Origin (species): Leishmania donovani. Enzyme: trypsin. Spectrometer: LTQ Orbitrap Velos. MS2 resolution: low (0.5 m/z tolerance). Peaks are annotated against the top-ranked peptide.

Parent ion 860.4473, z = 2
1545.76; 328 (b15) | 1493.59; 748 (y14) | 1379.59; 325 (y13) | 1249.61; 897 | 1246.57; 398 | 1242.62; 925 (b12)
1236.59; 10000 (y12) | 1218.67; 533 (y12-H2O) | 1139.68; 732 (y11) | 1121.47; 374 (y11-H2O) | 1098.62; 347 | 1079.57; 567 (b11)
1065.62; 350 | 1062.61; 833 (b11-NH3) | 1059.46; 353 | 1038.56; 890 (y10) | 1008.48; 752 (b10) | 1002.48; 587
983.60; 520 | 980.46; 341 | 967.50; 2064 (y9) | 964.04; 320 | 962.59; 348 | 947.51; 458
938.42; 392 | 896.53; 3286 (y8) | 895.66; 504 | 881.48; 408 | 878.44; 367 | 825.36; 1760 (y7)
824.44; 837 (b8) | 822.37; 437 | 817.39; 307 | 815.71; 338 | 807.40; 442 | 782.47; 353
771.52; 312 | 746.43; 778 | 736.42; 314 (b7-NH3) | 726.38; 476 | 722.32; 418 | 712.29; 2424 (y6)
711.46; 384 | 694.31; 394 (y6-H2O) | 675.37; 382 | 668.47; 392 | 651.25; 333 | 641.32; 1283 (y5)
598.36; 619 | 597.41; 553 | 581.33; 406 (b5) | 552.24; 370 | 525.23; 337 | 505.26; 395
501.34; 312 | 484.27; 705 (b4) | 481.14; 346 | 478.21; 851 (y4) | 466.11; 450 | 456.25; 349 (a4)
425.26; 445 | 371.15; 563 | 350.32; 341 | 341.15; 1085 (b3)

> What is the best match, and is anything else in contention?
IINE(me)PTAAAIAYGMDR
Est. probability: 90%

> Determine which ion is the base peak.
The peak at m/z 1236.59 is y12: the last 12 residues (PTAAAIAYGMDR), charge 1+.

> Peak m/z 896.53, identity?
m/z 896.53 is assigned as y8, that is, the last 8 residues (AIAYGMDR), charge 1+.

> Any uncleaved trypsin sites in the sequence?
No, none.

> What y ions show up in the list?
y4, y5, y6, y7, y8, y9, y10, y11, y12, y13 and y14.